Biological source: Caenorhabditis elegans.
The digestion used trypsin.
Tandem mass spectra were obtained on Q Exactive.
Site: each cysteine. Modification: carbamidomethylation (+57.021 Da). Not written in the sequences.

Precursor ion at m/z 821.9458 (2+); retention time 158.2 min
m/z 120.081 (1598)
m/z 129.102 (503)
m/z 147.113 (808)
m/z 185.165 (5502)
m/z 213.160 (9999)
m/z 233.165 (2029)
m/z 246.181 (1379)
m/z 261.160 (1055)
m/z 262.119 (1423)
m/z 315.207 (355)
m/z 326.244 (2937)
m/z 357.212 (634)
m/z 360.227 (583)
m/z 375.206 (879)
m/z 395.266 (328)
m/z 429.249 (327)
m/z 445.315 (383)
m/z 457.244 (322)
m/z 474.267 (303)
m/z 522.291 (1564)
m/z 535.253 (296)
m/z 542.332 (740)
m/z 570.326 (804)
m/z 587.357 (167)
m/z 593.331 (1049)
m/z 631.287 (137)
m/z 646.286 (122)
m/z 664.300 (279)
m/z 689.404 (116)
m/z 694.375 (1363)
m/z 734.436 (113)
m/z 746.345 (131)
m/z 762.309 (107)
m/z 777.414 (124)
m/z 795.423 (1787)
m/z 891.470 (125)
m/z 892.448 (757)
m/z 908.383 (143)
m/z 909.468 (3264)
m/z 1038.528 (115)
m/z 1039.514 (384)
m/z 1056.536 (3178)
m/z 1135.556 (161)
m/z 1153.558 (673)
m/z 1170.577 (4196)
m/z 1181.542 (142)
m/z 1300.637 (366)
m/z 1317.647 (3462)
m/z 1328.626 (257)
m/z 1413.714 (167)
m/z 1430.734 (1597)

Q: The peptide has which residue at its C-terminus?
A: Lysine, symbol K.

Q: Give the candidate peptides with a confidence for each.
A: VLLFNFNTTAFEVK
How sure: confident
Also possible: nothing close

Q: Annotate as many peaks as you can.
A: 147.113 = y1, 246.181 = y2, 522.291 = y4, 593.331 = y5, 694.375 = y6, 795.423 = y7, 909.468 = y8, 1056.536 = y9, 1170.577 = y10, 1317.647 = y11, 1430.734 = y12, 213.160 = b2, 326.244 = b3, 587.357 = b5, 129.102 = y1-H2O, 357.212 = y3-H2O, 777.414 = y7-H2O, 892.448 = y8-NH3, 1038.528 = y9-H2O, 1039.514 = y9-NH3, 1153.558 = y10-NH3, 1413.714 = y12-NH3, 570.326 = b5-NH3, 185.165 = a2, 233.165 = internal LF-CO, 261.160 = internal LF, 262.119 = internal FN, 120.081 = imm. F